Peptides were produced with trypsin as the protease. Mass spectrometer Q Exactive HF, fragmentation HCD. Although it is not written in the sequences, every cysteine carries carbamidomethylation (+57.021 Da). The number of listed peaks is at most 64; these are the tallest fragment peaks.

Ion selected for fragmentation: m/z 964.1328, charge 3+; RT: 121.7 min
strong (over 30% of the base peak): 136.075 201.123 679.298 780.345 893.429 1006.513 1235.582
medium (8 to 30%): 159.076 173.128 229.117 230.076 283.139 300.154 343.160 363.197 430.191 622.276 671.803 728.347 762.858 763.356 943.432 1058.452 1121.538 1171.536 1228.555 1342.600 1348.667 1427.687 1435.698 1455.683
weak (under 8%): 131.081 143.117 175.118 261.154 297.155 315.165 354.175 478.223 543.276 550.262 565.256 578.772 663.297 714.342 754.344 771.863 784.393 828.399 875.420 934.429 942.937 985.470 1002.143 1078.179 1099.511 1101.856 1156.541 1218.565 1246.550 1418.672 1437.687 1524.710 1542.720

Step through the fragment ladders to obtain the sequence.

The precursor at m/z 964.1328, charge 3+, has a neutral mass of 2889.377 Da.

y ions read from the C-terminal end; the starting point is water plus a proton (19.018):
y1 175.118: +156.100 = R
y3 363.197: +188.079 = maybe G + M, or S + T; order not shown
y4 478.223: +115.026 = D
y5 565.256: +87.033 = S
y6 622.276: +57.020 = G
y7 679.298: +57.022 = G
y8 780.345: +101.047 = T
y9 893.429: +113.084 = L/I
y10 1006.513: +113.084 = L/I
y11 1121.538: +115.025 = D
y12 1235.582: +114.044 = N
y13 1348.667: +113.085 = L/I
y14 1435.698: +87.031 = S
How far from the last y ion to MH+? 1454.69 = a gap, not read here

b ladder as read from the N-terminus, with a proton (1.007) as the base:
b 828.399: +827.392 = a gap, not read here
b 943.432: +115.033 = D
b 1058.452: +115.020 = D
b 1171.536: +113.084 = L/I
b 1228.555: +57.019 = G
b 1342.600: +114.045 = N
b 1455.683: +113.083 = L/I
b 1542.720: +87.037 = S

These steps get as far as <gap 827.392>DDLGNLSLNDLLTGGSD<gap 188.079>R, leaving the gaps open. Leu and Ile weigh the same, so both are written L.

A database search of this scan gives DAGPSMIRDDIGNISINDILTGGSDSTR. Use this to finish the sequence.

DAGPSMIR accounts for the 827.392 gap (calc. 827.396).
ST accounts for the 188.079 gap (calc. 188.080).
Total: 2889.377 Da calculated, 2889.377 Da from the precursor.

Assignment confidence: 99%
Ion assignments:
780.345  y8
893.429  y9
679.298  y7
201.123  int IS
1235.582  y12
1006.513  y10
1342.600  b13
229.117  int DI
1435.698  y14
1121.538  y11
363.197  y3
1058.452  b10
1455.683  b14
1171.536  b11
622.276  y6
430.191  int SIND
343.160  int IND
1228.555  b12
173.128  int IS-CO
763.356  b15-H2O 2+ iso1
1348.667  y13
671.803  b13 2+
728.347  b14 2+
762.858  b15-H2O 2+
230.076  int ND
159.076  a2
943.432  b9
1427.687  a14
175.118  y1
1542.720  b15
565.256  y5
315.165  int NIS
771.863  b15 2+
478.223  y4
875.420  y9-H2O
1218.565  y12-NH3
942.937  b18 2+
1524.710  b15-H2O
828.399  b8
934.429  b18-NH3 2+
1418.672  y14-NH3
297.155  int NIS-H2O